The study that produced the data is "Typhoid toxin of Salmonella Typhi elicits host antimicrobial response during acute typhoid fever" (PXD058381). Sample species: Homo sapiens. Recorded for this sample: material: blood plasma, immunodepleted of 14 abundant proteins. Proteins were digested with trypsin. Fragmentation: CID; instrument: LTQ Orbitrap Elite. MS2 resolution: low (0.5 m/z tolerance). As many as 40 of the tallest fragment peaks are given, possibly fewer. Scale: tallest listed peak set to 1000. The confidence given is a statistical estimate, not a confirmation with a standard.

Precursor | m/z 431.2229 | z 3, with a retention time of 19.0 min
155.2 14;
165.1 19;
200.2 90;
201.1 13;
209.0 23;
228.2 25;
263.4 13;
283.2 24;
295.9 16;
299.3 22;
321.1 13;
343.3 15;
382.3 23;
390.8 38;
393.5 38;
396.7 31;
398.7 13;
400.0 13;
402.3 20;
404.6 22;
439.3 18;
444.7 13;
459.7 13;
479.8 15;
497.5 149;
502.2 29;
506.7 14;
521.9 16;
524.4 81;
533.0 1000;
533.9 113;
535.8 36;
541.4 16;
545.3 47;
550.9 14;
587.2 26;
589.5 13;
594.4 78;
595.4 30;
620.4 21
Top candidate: VQAVGGSC[Carbamidomethyl]KVMR
P(correct): 35%
Measured neutral mass: 1290.647 Da
Peaks accounted for:
155.2 14 [n/a];
165.1 19 [n/a];
200.2 90 [a2+];
201.1 13 [n/a];
209.0 23 [n/a];
228.2 25 [b2+];
263.4 13 [n/a];
283.2 24 [n/a];
295.9 16 [n/a];
299.3 22 [b3+];
321.1 13 [n/a];
343.3 15 [n/a];
382.3 23 [n/a];
390.8 38 [y6++];
393.5 38 [n/a];
396.7 31 [n/a];
398.7 13 [n/a];
400.0 13 [n/a];
402.3 20 [n/a];
404.6 22 [n/a];
439.3 18 [n/a];
444.7 13 [n/a];
459.7 13 [n/a];
479.8 15 [n/a];
497.5 149 [y9++];
502.2 29 [n/a];
506.7 14 [n/a];
521.9 16 [n/a];
524.4 81 [n/a];
533.0 1000 [y10++];
533.9 113 [n/a];
535.8 36 [n/a];
541.4 16 [n/a];
545.3 47 [n/a];
550.9 14 [n/a];
587.2 26 [n/a];
589.5 13 [n/a];
594.4 78 [n/a];
595.4 30 [n/a];
620.4 21 [n/a]